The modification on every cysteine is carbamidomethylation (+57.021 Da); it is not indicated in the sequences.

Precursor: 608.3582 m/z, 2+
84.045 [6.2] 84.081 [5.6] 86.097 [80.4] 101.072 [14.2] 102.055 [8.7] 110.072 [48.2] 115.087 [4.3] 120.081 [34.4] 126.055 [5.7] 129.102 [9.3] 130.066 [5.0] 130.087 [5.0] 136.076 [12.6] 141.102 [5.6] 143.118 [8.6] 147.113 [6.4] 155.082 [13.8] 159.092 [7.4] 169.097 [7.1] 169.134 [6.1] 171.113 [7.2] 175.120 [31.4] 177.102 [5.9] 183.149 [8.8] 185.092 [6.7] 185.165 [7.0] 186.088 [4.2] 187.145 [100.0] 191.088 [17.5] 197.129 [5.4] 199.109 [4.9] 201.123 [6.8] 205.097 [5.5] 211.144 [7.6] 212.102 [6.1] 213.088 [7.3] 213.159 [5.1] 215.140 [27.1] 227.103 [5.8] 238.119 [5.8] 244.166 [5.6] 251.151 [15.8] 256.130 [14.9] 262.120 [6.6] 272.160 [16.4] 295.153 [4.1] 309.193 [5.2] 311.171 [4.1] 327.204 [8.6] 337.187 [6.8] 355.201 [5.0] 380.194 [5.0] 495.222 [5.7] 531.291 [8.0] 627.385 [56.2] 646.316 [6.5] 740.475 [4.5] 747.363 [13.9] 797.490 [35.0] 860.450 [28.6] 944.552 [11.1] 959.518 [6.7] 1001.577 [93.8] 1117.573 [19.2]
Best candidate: TLGFGLPLLER - very high
Modifications: none
Precursor mass error: -0.4 ppm
Share of listed intensity explained: 59%
Bonds covered: 6 of 10
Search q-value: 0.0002
Source protein: RNA helicase (cshA, A0ABY3Z3Z7)
Position in protein: 19-29
Protein's organism: Streptomyces rimosus
Observed mass: 1214.702 Da
Ion assignments: 84.05 imm. E-H2O | 86.10 imm. L/I | 102.06 imm. E | 120.08 imm. F | 143.12 internal LG-CO | 171.11 internal LG | 175.12 y1 | 177.10 internal GF-CO | 183.15 internal LP-CO | 187.15 a2 | 197.13 b2-H2O | 205.10 internal GF | 211.14 internal LP | 215.14 b2 | 244.17 a3 | 262.12 internal GFG | 272.16 b3 | 627.39 y5 | 740.48 y6 | 797.49 y7 | 944.55 y8 | 1001.58 y9

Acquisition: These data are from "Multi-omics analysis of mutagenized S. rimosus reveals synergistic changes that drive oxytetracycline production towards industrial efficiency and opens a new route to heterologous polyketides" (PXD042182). Biological source: Streptomyces rimosus subsp. rimosus. Sample details: material: cells. Enzyme: trypsin. Instrument: Q Exactive HF. Charge deconvolution was applied to those fragments whose charge was readable.